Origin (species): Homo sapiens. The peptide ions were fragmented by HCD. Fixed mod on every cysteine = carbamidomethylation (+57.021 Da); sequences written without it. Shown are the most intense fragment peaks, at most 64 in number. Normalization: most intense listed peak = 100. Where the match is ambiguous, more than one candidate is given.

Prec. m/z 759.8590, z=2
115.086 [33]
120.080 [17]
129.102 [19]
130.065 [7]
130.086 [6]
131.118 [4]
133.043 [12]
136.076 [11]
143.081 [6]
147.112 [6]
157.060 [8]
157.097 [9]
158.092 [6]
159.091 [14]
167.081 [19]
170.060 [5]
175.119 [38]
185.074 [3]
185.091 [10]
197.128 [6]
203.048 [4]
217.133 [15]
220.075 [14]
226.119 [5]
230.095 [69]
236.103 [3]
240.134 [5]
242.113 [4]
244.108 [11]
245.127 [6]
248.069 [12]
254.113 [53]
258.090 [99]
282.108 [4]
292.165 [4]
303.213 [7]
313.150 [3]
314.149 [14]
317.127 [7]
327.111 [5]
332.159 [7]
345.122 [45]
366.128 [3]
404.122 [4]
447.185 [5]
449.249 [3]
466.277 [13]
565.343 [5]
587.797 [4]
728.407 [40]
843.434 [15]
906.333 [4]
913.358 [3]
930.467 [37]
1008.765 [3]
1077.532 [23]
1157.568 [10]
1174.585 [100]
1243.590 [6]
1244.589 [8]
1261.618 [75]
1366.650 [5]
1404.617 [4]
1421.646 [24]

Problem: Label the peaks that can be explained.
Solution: 175.119 is y1 +R, 303.213 is y2 +K, 466.277 is y3 +Y, 565.343 is y4 +V, 728.407 is y5 +Y, 843.434 is y6 +D, 930.467 is y7 +S, 1077.532 is y8 +F, 1174.585 is y9 +P, 587.797 is y9++, 1261.618 is y10 +S, 1421.646 is y11 +C, 258.090 is b2 +PC, 345.122 is b3 +S, 158.092 is y1-NH3, 449.249 is y3-NH3, 1157.568 is y9-NH3, 1244.589 is y10-NH3, 1404.617 is y11-NH3, 327.111 is b3-H2O, 230.095 is a2, 317.127 is a3, 157.097 is SP-CO internal, 167.081 is SP-H2O internal, 185.091 is SP internal, 217.133 is PF-CO internal, 220.075 is CS-CO internal, 245.127 is PF internal, 248.069 is CS internal, 292.165 is YK internal, 314.149 is SPF-H2O internal, 332.159 is SPF internal, 366.128 is SDY internal, 447.185 is PFSD internal, 120.080 is immonium F, 133.043 is immonium C(cam), 136.076 is immonium Y

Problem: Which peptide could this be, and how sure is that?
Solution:
#1 PCSPFSDYVYKR - 99%

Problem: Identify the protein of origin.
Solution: Dihydropyrimidinase-related protein 3 (DPYSL3, Q14195), residues 470 to 481.

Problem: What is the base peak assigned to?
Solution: What appears at m/z 1174.585 is y9, namely the last 9 residues (PFSDYVYKR), charge 1+.

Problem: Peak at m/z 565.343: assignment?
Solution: The ion y4 gives the peak at m/z 565.343; it corresponds to the last 4 residues (VYKR), charge 1+.